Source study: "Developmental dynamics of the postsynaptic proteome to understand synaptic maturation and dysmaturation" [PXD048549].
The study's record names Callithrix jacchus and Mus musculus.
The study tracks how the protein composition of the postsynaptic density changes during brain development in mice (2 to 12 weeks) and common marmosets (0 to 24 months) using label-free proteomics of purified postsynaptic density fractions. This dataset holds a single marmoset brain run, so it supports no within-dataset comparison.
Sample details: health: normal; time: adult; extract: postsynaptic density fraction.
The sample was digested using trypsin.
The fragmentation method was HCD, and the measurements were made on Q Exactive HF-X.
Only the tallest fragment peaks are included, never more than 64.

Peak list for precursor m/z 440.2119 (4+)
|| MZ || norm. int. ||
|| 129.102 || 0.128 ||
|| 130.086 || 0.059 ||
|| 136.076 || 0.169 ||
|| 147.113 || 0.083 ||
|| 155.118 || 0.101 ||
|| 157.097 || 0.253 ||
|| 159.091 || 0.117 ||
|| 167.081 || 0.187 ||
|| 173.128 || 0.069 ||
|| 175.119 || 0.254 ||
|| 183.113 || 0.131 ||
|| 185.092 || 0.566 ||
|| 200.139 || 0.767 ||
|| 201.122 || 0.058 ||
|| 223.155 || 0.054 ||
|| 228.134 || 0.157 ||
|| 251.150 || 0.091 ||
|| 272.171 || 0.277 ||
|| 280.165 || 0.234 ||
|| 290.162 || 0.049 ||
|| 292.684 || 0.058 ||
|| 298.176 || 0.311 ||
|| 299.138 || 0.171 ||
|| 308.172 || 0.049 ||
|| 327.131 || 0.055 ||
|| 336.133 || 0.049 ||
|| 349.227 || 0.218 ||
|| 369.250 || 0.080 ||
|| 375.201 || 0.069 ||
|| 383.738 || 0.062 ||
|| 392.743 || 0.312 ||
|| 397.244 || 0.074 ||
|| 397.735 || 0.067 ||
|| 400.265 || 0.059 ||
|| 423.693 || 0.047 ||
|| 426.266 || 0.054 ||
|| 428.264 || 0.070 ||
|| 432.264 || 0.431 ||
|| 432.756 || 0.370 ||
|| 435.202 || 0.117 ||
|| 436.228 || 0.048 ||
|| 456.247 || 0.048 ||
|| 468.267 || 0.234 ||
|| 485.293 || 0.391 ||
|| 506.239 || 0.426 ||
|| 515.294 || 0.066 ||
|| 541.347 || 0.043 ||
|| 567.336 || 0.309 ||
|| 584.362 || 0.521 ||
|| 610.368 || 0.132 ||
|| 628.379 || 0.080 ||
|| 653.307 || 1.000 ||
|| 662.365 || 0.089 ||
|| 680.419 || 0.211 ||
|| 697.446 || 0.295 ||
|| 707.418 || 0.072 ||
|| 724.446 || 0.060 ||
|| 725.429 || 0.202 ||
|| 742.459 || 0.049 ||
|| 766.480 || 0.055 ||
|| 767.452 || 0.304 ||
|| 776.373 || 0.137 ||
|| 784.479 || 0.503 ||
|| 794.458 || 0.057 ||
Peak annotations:
y1 175.119
y2 272.171
y3 400.265
y4 515.294
y5 662.365
b2 251.150
b3 308.172
b4 436.228
b3-H2O 290.162
a2 223.155
imm(W) 159.091
Interpretation: HLGQEETDWFDKPR
Est. probability: 0.90
Modified residues: none; Intensity explained: 10%